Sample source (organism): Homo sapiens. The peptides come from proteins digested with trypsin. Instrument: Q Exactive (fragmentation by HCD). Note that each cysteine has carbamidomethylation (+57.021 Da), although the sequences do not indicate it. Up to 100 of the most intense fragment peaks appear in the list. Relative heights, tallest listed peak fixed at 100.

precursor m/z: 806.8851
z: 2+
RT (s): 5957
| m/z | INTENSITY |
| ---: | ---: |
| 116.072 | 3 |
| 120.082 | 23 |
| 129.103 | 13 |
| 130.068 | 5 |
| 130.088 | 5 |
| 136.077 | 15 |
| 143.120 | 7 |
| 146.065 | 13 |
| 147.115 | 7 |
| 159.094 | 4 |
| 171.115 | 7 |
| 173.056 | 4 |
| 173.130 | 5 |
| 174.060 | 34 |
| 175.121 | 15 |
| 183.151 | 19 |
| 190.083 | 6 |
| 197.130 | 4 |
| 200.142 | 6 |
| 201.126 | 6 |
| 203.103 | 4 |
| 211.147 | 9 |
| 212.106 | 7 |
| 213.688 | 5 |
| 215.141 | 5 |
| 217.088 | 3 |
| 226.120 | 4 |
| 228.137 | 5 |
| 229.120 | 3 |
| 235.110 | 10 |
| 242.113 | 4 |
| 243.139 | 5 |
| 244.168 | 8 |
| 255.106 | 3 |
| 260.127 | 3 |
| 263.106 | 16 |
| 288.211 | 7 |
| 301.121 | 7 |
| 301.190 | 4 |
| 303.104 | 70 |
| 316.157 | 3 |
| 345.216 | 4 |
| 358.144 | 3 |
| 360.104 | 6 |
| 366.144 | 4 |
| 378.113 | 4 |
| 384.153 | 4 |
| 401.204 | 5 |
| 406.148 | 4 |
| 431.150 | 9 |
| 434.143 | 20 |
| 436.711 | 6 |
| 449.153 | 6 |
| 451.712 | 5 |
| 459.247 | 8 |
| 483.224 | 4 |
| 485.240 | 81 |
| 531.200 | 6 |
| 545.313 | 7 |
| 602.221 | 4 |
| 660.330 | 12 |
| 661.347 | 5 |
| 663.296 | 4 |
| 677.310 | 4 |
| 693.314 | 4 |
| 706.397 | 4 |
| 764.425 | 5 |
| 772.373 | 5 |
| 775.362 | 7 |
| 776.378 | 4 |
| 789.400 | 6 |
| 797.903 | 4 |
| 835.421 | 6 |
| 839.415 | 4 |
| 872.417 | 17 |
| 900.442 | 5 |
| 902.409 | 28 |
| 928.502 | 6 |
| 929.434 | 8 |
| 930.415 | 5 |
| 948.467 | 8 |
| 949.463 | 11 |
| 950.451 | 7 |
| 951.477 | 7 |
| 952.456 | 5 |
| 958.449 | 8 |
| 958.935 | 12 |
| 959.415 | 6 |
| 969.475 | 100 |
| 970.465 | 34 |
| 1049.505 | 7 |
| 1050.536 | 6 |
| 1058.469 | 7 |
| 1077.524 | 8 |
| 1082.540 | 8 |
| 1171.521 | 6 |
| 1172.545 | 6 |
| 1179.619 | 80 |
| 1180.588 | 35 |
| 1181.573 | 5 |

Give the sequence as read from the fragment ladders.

Precursor neutral mass is 1611.756 Da (m/z 806.8851, charge state 2+).

From a start of water plus a proton (19.018), the y ions read from the C-terminal end:
y1 175.121: +156.103 = R
y2 288.211: +113.090 = L/I
y4 545.313: +257.102 = a gap consistent with A + W, or C(+57.02) + P, or E + Q
y5 660.330: +115.017 = D
y6 775.362: +115.032 = D
y7 872.417: +97.055 = P
y8 969.475: +97.058 = P
y9 1082.540: +113.065 = L/I
Remaining mass between the last y ion and MH+: 530.22 = an unresolved gap

b series, reading in from the N-terminus, initial value a proton (1.007):
b1 174.060: +173.053 = M with the terminal +42.01
b2 303.104: +129.044 = E
b3 434.143: +131.039 = M
b4 531.200: +97.057 = P

From these steps alone: [+42.0106]-MEMPLPPDD[257.102]LR. Leu and Ile weigh the same, so both are written L.

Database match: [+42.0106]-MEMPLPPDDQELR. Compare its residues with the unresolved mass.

- QE: calculated 257.101, observed 257.102
Calculated mass 1611.727 Da; observed 1611.756 Da.

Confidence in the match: 0.99
Peak identities: 146.065 = a1, 174.060 = b1, 175.121 = y1, 183.151 = int. PL-CO, 211.147 = int. PL, 215.141 = int. EL-CO, 243.139 = int. EL, 288.211 = y2, 303.104 = b2, 358.144 = int. EMP, 406.148 = a3, 434.143 = b3, 436.711 = y7 2+, 485.240 = y8 2+, 531.200 = b4, 545.313 = y4, 660.330 = y5, 775.362 = y6, 872.417 = y7, 951.477 = y8-H2O, 952.456 = y8-NH3, 969.475 = y8, 1082.540 = y9, 1179.619 = y10